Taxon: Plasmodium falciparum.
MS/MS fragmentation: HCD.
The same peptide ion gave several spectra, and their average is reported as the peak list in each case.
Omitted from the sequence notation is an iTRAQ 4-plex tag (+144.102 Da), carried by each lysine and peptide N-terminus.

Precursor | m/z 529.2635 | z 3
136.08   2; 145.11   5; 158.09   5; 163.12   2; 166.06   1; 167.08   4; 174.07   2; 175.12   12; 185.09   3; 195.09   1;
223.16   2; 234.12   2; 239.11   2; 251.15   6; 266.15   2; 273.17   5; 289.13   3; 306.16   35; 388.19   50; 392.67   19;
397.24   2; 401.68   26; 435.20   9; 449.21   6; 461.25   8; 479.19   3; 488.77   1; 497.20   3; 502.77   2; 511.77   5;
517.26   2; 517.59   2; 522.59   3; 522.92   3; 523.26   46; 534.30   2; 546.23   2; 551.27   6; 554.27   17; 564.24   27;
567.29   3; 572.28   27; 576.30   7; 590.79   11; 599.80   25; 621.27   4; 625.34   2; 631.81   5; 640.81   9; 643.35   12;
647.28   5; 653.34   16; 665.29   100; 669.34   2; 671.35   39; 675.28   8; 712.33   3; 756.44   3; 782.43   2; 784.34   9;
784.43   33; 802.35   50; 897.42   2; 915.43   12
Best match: QDPSVLHTEEMR, near certain
Modified residues: only the fixed ones
Formula: C63[13C]3H108N19[15N]O23S
Calculated monoisotopic mass: 1584.7688 Da
Bonds covered: 11 of 11
Matched peaks: 175.12 [y1], 306.16 [y2], 435.20 [y3], 564.24 [y4], 665.29 [y5], 802.35 [y6], 401.68 [y6++], 915.43 [y7], 551.27 [y9++], 599.80 [y10++], 273.17 [b1], 388.19 [b2], 572.28 [b4], 671.35 [b5], 784.43 [b6], 461.25 [b7++], 511.77 [b8++], 576.30 [b9++], 640.81 [b10++], 158.09 [y1-NH3], 289.13 [y2-NH3], 546.23 [y4-H2O], 647.28 [y5-H2O], 784.34 [y6-H2O], 392.67 [y6-H2O++], 897.42 [y7-H2O], 449.21 [y7-H2O++], 590.79 [y10-H2O++], 554.27 [b4-H2O], 653.34 [b5-H2O], 502.77 [b8-H2O++], 567.29 [b9-H2O++], 631.81 [b10-H2O++], 643.35 [a5], 756.44 [a6], 523.26 [parent-H2O+++], 167.08 [internal PS-H2O], 185.09 [internal PS], 223.16 [internal LH-CO], 239.11 [internal HT], 251.15 [internal LH], 397.24 [internal PSVL], 497.20 [internal HTEE], 534.30 [internal PSVLH], 145.11 [cleaved tag]